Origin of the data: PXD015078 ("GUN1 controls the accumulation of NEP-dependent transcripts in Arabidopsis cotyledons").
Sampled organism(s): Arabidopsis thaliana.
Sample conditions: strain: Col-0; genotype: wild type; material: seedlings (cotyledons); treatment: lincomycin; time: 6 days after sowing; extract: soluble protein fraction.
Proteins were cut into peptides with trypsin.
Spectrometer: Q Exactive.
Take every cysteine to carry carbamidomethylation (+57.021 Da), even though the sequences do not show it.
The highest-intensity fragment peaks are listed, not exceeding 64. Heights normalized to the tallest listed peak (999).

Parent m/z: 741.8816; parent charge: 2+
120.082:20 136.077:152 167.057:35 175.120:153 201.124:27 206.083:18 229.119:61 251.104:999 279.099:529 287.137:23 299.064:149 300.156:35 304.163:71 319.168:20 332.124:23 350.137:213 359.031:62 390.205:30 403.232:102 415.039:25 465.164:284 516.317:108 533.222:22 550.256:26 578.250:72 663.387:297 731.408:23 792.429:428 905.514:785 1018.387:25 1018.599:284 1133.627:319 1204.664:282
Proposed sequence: DYADILEFLVER (99%)
Modifications: none | Monoisotopic mass: 1481.7402 Da | Precursor mass error: +5.7 ppm | Share of listed intensity explained: 93% | Cleavages seen: 10 of 11 | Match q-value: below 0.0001 | Residues the ladder does not order: D1-Y2
Peaks accounted for:
| m/z | ion |
|---|---|
| 120.08 | immonium F |
| 136.08 | immonium Y |
| 175.12 | y1 |
| 201.12 | internal DI-CO |
| 229.12 | internal DI |
| 251.10 | a2 |
| 279.10 | b2 |
| 287.14 | y2-NH3 |
| 300.16 | internal ADI |
| 304.16 | y2 |
| 332.12 | b3-H2O |
| 350.14 | b3 |
| 390.21 | internal LEF |
| 403.23 | y3 |
| 465.16 | b4 |
| 516.32 | y4 |
| 550.26 | a5 |
| 578.25 | b5 |
| 663.39 | y5 |
| 792.43 | y6 |
| 905.51 | y7 |
| 1018.60 | y8 |
| 1133.63 | y9 |
| 1204.66 | y10 |